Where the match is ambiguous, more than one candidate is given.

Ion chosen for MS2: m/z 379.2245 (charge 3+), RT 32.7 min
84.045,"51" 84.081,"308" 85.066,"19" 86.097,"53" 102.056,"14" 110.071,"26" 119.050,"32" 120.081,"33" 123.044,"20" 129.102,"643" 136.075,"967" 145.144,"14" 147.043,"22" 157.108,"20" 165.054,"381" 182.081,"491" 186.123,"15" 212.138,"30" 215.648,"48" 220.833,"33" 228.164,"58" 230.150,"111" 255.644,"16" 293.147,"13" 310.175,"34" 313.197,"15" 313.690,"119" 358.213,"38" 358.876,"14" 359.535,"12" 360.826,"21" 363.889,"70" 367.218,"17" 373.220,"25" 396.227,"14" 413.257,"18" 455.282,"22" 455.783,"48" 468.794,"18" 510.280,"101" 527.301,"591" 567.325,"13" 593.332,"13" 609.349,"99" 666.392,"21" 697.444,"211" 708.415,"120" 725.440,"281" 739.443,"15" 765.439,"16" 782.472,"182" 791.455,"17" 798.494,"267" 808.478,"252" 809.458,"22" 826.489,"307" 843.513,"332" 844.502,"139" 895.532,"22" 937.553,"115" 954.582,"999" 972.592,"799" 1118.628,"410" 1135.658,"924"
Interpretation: RVRDVVTKY (99%)
Calculated monoisotopic mass: 1134.6509 Da; Bonds covered: 5 of 8; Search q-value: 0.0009; Observed mass: 1134.652 Da; Order not shown by the fragments: R1-D4
Annotated peaks: Imm-K-NH3 at 84.081, Imm-Y at 136.075, y1+ at 182.081, int TK-H2O at 212.138, int TK at 230.150, b4-NH3++ at 255.644, y2-NH3+ at 293.147, y2+ at 310.175, b5++ at 313.690, p-H2O+++ at 373.220, b8-H2O++ at 468.794, b4-NH3+ at 510.280, b4+ at 527.301, a6+ at 697.444, b6-NH3+ at 708.415, b6+ at 725.440, a7+ at 798.494, b7-H2O+ at 808.478, b7-NH3+ at 809.458, b7+ at 826.489, b8-NH3+ at 937.553, b8+ at 954.582, p+ at 1135.658

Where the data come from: The sample comes from Homo sapiens. Experimental condition: extract: MHC class I immunoprecipitated peptides. Digestion protocol: none (no protease). Measurements were performed with orbitrap as the instrument.